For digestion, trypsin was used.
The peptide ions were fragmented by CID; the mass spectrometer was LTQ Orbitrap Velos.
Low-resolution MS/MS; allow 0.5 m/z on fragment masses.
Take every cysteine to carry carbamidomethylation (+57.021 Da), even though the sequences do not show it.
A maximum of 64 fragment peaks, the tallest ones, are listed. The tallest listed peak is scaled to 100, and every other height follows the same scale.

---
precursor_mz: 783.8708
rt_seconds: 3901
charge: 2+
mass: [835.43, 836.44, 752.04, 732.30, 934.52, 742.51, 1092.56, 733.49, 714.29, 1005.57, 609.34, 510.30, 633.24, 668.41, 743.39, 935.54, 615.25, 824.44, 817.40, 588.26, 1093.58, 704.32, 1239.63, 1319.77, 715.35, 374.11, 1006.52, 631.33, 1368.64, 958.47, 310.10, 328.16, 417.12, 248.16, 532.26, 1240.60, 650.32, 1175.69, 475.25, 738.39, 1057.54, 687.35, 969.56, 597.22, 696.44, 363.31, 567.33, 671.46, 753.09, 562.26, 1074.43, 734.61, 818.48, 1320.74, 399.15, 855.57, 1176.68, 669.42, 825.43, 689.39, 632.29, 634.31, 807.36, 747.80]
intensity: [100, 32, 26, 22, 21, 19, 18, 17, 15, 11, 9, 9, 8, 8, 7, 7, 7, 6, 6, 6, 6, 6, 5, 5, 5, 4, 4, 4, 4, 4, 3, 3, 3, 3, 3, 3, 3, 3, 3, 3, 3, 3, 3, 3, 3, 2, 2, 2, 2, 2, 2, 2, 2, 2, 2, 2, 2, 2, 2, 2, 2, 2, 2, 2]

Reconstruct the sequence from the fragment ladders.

Precursor m/z 783.8708, charge 2+, neutral mass 1565.727 Da.

y ladder (C-terminus first), start = water + proton (19.018):
y2 248.16: +229.14 = perhaps D + N, or K/Q + T (order unknown)
y3 363.31: +115.15 = D
y4 510.30: +146.99 = F
y5 609.34: +99.04 = V
y6 738.39: +129.05 = E
y7 835.43: +97.04 = P
y8 934.52: +99.09 = V
y9 1005.57: +71.05 = A
y10 1092.56: +86.99 = S
y11 1239.63: +147.07 = a mass that would fit F, or M(+15.99)
y12 1368.64: +129.01 = E
Final y -> MH+: 198.09 = perhaps P + T, or V + V (order unknown)

b ladder from the N-terminus, baseline proton = 1.007:
b 328.16: +327.15 = residues not identified by this step
b 475.25: +147.09 = a mass that would fit F, or M(+15.99)
b 562.26: +87.01 = S
b 633.24: +70.98 = A
b 732.30: +99.06 = V
b 958.47: +226.17 = perhaps E + P, or L/I + L/I (order unknown)
b 1057.54: +99.07 = V

Reading, N- to C-terminus: <gap 198.09>E<gap 147.09>SAVPEVFD<gap 229.14> (unresolved stretches are given as masses).

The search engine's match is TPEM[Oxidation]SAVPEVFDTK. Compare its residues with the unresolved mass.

The gap of 198.09 is TP, calculated 198.100.
The gap of 147.09 is M[Oxidation], calculated 147.035.
The gap of 229.14 is TK, calculated 229.143.
Whole peptide: calculated 1565.728 Da, measured 1565.727.

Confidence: 0.99
Peaks accounted for: y7 at 835.43 | y7 isotope at 836.44 | b7 at 732.30 | y8 at 934.52 | y10 at 1092.56 | b7-H2O at 714.29 | y9 at 1005.57 | y5 at 609.34 | y4 at 510.30 | b6 at 633.24 | y8 isotope at 935.54 | b6-H2O at 615.25 | y7-H2O at 817.40 | y10 isotope at 1093.58 | a7 at 704.32 | y11 at 1239.63 | b7-H2O isotope at 715.35 | y9 isotope at 1006.52 | y12 at 1368.64 | b9 at 958.47 | b3-H2O at 310.10 | b3 at 328.16 | y2 at 248.16 | y11 isotope at 1240.60 | b4 at 475.25 | y6 at 738.39 | b10 at 1057.54 | y3 at 363.31 | b5 at 562.26 | b6 isotope at 634.31